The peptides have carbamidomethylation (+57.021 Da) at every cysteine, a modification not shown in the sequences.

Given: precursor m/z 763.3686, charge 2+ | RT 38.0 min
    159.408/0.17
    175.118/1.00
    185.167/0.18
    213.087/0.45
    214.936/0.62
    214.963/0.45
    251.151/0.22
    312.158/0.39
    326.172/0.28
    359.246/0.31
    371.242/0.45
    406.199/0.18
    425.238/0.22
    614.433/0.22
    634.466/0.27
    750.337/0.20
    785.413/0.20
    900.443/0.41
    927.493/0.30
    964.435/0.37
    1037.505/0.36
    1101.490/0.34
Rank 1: VPDIHDVALM(+15.99)EDR
Posterior probability: 90%
Alternatives: none close
Mods: oxidation on M10
Molecular formula: C64H104N18O23S
Theoretical neutral mass: 1524.7242 Da
Backbone bonds with an ion: 5 of 12
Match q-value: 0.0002
Source protein: Malate synthase G (glcB, P9WK17)
Protein positions: 622-634
Precursor neutral mass: 1524.723 Da
Stretches of unproven order: V1-D3, D6-V7, A8-D12
Annotation: 175.118 y1, 900.443 y8-64, 312.158 b3, 964.435 y8, 1101.490 y9, 326.172 internal PDI, 425.238 b4, 785.413 y7-64, 750.337 y6

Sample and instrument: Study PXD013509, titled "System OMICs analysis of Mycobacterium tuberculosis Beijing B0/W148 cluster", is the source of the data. Taxon: Mycobacterium tuberculosis. Experimental condition: material: cells; medium: Middlebrook 7H9 with OADC; extract: whole-cell lysate, in-gel trypsin digest. Protease: trypsin. Mass spectrometer used: Q Exactive.